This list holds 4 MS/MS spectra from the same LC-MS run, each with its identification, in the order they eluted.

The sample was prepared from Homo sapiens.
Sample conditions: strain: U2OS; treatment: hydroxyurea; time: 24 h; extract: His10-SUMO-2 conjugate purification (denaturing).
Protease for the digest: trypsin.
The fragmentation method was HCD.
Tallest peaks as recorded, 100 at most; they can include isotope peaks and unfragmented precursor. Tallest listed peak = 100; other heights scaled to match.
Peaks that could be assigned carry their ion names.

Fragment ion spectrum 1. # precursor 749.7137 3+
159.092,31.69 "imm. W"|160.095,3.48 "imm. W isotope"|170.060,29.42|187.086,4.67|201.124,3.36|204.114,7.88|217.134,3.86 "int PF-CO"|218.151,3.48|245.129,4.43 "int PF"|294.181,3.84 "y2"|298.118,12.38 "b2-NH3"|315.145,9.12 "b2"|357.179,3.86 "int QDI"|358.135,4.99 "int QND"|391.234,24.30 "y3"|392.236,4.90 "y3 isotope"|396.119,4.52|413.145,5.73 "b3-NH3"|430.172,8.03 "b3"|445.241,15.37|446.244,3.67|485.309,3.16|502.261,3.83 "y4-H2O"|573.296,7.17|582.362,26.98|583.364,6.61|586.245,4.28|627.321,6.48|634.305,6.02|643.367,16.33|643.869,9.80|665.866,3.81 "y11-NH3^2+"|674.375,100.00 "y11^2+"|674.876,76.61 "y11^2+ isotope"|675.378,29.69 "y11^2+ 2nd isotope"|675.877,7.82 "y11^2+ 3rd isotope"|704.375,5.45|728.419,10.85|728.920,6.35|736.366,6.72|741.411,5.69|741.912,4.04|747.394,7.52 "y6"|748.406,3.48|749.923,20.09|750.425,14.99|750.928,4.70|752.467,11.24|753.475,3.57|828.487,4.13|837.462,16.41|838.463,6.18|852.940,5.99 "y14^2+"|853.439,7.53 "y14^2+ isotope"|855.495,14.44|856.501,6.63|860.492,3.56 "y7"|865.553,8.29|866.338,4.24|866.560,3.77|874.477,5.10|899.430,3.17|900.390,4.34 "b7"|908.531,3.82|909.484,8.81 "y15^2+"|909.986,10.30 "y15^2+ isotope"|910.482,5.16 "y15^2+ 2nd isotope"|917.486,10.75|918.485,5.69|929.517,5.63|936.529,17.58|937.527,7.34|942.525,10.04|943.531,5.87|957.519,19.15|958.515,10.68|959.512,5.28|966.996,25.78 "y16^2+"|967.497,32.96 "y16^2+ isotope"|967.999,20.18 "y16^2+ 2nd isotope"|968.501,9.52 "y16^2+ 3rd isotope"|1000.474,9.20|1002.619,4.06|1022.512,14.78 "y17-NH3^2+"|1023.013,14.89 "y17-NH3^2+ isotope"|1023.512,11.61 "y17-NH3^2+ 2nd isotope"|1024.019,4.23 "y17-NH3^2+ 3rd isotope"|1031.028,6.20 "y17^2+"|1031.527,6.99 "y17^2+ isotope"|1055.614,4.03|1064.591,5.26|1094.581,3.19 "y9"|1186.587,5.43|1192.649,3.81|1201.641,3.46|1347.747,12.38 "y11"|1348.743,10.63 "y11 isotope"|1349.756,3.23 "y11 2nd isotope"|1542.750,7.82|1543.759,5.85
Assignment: WQDIQNDPRYAILNEPFK
Probability correct: 99%
Calculated mass: 2246.1120 Da | Mass error: +3.2 ppm | Neutral mass: 2246.119 Da

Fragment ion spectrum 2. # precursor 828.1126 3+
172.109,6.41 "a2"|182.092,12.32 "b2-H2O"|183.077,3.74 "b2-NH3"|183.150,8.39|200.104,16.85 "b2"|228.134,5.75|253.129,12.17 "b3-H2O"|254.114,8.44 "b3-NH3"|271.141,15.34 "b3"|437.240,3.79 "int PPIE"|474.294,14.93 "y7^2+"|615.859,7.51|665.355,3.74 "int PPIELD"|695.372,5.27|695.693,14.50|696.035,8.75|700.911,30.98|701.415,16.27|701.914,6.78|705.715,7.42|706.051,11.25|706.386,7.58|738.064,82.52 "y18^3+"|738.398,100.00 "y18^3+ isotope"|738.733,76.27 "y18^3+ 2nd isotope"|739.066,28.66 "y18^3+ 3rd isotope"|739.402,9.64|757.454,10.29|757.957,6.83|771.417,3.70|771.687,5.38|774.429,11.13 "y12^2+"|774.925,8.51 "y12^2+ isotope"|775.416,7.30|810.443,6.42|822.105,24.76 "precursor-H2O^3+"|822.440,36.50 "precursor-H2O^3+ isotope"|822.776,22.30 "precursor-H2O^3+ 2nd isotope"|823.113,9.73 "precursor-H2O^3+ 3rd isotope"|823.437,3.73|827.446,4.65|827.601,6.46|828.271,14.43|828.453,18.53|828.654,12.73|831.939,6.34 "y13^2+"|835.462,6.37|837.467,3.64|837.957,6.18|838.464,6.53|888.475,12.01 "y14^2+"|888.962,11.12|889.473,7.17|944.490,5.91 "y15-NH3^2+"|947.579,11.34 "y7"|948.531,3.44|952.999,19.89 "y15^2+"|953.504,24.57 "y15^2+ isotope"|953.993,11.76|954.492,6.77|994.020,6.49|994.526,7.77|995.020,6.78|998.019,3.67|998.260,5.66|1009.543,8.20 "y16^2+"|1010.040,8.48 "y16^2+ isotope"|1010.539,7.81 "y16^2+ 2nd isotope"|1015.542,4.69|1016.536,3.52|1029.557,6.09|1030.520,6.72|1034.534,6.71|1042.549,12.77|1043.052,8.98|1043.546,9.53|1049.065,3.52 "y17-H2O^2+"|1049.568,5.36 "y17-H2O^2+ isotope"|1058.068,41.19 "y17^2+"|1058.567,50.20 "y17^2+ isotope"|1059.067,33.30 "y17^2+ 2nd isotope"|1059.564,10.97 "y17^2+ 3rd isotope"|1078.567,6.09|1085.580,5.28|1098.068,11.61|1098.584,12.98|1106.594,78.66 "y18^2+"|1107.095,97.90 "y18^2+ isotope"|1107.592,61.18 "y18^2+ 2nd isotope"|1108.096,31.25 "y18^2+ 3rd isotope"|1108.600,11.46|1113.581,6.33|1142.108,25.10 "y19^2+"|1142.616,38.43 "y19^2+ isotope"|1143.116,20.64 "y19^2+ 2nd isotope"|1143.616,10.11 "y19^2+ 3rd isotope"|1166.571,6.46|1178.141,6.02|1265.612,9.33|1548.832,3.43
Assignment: QAAPPIELDAVWEDIRERFVK
Probability correct: 99%
Calculated mass: 2481.3016 Da | Mass error: +5.8 ppm | Neutral mass: 2481.316 Da

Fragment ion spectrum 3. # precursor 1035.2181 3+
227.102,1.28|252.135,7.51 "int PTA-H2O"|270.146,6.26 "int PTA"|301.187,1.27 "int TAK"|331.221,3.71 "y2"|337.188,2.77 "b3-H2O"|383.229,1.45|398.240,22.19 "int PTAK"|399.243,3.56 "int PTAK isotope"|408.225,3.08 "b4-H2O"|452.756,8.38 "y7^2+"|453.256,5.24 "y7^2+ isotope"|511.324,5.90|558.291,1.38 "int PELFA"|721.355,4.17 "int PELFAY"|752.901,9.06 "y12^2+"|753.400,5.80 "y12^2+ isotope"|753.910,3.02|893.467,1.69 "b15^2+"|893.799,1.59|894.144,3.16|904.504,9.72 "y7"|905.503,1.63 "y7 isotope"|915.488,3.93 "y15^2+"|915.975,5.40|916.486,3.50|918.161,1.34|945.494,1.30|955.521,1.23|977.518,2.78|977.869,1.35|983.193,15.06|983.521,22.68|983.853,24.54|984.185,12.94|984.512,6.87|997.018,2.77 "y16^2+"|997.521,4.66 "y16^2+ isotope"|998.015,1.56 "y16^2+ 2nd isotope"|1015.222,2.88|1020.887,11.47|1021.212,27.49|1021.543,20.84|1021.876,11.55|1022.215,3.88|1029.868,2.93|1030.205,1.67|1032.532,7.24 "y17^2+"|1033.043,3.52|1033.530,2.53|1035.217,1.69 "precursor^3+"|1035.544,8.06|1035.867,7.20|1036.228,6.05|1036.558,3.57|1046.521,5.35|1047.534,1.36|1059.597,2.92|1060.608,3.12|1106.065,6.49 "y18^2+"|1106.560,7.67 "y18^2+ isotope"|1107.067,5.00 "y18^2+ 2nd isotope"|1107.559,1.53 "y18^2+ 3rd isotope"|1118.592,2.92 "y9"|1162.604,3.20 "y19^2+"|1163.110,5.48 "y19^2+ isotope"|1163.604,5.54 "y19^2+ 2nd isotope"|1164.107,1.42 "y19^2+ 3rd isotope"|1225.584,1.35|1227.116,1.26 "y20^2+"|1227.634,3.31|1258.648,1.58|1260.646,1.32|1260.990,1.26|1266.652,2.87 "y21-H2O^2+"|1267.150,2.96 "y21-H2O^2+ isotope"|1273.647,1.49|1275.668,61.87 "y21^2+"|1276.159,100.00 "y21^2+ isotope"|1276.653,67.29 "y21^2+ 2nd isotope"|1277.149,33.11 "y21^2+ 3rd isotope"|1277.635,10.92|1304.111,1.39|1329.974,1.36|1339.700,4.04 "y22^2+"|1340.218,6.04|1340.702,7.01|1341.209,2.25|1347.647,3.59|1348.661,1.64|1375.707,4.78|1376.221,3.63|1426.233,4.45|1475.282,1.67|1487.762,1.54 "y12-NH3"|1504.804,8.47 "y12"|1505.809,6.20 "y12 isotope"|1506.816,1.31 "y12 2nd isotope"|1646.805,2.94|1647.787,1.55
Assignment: [Carbamyl]-IPTAKPELFAYPLDWSIVDSILMERR
Probability correct: 99%
Calculated mass: 3102.6212 Da | Mass error: +3.6 ppm | Neutral mass: 3102.632 Da

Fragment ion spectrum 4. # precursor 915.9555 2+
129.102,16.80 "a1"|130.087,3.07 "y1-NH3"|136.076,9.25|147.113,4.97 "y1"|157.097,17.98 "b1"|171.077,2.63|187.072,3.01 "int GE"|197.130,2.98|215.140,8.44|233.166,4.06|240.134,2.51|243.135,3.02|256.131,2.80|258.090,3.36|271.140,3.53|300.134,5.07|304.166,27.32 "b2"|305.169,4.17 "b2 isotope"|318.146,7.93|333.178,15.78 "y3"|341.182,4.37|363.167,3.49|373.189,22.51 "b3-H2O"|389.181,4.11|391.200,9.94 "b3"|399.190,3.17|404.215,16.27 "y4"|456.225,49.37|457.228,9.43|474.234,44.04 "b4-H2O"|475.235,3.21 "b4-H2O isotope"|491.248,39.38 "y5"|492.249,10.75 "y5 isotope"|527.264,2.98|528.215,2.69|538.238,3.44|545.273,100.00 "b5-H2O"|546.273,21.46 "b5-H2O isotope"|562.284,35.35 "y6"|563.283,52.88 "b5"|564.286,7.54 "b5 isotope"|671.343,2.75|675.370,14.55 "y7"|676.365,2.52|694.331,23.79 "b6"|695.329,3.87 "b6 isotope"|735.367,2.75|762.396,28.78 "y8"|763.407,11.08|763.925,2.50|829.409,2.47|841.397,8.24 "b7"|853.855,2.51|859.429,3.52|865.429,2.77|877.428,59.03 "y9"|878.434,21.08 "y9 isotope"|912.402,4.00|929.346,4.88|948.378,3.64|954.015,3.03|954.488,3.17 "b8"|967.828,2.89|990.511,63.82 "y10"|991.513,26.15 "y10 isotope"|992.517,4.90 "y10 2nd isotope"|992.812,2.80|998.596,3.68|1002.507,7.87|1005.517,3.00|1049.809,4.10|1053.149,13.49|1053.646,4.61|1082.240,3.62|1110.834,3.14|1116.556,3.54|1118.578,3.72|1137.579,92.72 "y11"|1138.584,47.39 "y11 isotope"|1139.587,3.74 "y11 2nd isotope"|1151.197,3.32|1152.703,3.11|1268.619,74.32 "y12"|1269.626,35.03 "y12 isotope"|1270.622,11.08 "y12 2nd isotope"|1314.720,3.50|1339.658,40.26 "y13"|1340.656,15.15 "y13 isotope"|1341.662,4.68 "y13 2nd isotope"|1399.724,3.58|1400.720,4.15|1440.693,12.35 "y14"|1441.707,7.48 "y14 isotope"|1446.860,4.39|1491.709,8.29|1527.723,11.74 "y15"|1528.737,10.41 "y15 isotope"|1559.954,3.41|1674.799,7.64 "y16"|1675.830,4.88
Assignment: [Carbamyl]-LFSTAMFLDSLASAGEK
Probability correct: 99%
Calculated mass: 1829.8870 Da | Mass error: +5.2 ppm | Neutral mass: 1829.896 Da